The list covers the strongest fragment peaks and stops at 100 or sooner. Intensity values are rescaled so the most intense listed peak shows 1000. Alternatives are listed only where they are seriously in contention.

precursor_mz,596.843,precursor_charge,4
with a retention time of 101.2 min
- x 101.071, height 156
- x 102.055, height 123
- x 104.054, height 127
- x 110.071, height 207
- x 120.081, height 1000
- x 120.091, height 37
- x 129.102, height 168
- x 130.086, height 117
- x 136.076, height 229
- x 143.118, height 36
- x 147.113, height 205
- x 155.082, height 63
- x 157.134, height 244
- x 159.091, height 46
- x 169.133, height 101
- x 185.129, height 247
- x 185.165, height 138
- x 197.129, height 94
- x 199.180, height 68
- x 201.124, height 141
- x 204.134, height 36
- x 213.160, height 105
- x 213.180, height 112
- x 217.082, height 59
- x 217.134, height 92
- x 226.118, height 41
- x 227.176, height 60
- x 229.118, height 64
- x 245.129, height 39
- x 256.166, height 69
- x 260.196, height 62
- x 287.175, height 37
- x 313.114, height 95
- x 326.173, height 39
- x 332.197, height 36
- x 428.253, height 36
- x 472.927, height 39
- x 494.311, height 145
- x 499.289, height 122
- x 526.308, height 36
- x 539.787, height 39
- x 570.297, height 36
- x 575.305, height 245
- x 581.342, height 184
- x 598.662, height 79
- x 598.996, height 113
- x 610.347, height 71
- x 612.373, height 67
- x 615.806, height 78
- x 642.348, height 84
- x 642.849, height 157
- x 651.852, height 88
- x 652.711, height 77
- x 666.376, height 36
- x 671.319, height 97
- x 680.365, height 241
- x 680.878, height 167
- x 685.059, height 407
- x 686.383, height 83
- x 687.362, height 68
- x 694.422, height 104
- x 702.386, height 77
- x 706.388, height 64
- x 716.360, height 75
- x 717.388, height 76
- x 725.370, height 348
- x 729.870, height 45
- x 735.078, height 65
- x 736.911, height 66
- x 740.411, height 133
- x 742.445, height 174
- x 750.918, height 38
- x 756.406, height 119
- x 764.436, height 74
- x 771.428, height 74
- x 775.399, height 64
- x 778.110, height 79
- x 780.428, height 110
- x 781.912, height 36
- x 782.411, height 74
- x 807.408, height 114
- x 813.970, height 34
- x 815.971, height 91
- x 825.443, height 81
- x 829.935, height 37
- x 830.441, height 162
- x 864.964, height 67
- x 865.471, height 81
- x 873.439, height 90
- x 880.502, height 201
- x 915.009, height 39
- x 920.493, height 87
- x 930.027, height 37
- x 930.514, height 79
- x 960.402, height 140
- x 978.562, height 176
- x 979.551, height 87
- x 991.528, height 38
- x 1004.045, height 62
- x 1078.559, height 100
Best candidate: ALFPPVEFPAPRGTPLISPHIK, almost certain
Matched intensity: 38%; Bond coverage: 12 of 21; Protein match: Fatty acid synthase (Fasn, P19096); Position in protein: 814-835; Species: Mus musculus; Neutral mass: 2383.343 Da; Termini: one end was not made by the enzyme
Annotation:
| m/z | ion |
|---|---|
| 147.11 | y1 |
| 260.20 | y2 |
| 494.31 | y4 |
| 581.34 | y5 |
| 694.42 | y6 |
| 742.45 | y14(2+) |
| 815.97 | y15(2+) |
| 880.50 | y16(2+) |
| 930.03 | y17(2+) |
| 978.56 | y18(2+) |
| 652.71 | y18(3+) |
| 685.06 | y19(3+) |
| 185.13 | b2 |
| 332.20 | b3 |
| 526.31 | b5 |
| 129.10 | y1-H2O |
| 130.09 | y1-NH3 |
| 780.43 | b15-H2O(2+) |
| 157.13 | a2 |
| 326.17 | int(PVE) |
| 570.30 | int(PPVEF) |
| 102.06 | Imm-E |
| 110.07 | Imm-H |
| 120.08 | Imm-F |

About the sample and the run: Sample species: Mus musculus. Conditions of this sample: strain: C57BL/10J; extract: SDS lysate, MED FASP LysC and trypsin digest. For digestion, trypsin was used. The fragmentation method was HCD, and the measurements were made on Q Exactive HF.